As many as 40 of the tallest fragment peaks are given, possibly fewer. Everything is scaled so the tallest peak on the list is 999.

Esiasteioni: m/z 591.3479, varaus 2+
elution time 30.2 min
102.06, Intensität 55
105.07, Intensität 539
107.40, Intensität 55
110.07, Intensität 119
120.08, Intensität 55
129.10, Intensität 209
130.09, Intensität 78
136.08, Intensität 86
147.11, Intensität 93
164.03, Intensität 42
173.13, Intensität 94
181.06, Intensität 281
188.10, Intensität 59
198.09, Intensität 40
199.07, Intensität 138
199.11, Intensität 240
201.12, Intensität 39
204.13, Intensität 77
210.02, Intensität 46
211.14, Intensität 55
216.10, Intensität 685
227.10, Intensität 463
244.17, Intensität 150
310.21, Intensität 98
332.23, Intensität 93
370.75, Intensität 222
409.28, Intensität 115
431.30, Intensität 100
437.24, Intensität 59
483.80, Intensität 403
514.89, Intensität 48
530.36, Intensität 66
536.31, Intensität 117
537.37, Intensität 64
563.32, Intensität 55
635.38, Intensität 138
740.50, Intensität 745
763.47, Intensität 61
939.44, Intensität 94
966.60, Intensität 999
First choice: SQPEPLVVKGK 99%
Modifications: none | Molecular formula: C53H92N14O16 | Calculated monoisotopic mass: 1180.6816 Da | Intensity explained: 75% | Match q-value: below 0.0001 | Protein match: Methanethiol oxidase (SELENBP1, Q13228) | Taxon: Homo sapiens | Neutral mass: 1180.681 Da
Ion assignments:
102.06, Intensität 55 imm(E)
105.07, Intensität 539 ?
107.40, Intensität 55 ?
110.07, Intensität 119 ?
120.08, Intensität 55 ?
129.10, Intensität 209 y1-H2O+
130.09, Intensität 78 y1-NH3+
136.08, Intensität 86 ?
147.11, Intensität 93 y1+
164.03, Intensität 42 ?
173.13, Intensität 94 ?
181.06, Intensität 281 ?
188.10, Intensität 59 a2+
198.09, Intensität 40 b2-H2O+
199.07, Intensität 138 b2-NH3+
199.11, Intensität 240 internal PE-CO
201.12, Intensität 39 ?
204.13, Intensität 77 y2+
210.02, Intensität 46 ?
211.14, Intensität 55 internal PL
216.10, Intensität 685 b2+
227.10, Intensität 463 internal PE
244.17, Intensität 150 ?
310.21, Intensität 98 internal PLV
332.23, Intensität 93 y3+
370.75, Intensität 222 y7++
409.28, Intensität 115 internal PLVV
431.30, Intensität 100 y4+
437.24, Intensität 59 internal PEPL
483.80, Intensität 403 y9++
514.89, Intensität 48 ?
530.36, Intensität 66 y5+
536.31, Intensität 117 internal PEPLV
537.37, Intensität 64 internal PLVVK
563.32, Intensität 55 ?
635.38, Intensität 138 internal PEPLVV
740.50, Intensität 745 y7+
763.47, Intensität 61 ?
939.44, Intensität 94 ?
966.60, Intensität 999 y9+

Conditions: Organism of origin: Homo sapiens. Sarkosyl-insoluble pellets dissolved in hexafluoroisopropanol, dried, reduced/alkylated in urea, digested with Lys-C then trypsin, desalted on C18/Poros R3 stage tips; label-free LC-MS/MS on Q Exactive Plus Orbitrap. Conditions of this sample: material: brain; extract: sarkosyl-insoluble fraction; clinical group: Parkinson's disease; method: label-free LC-MS/MS, Q Exactive Plus. The enzyme used for digestion was trypsin. Fragmentation used: HCD.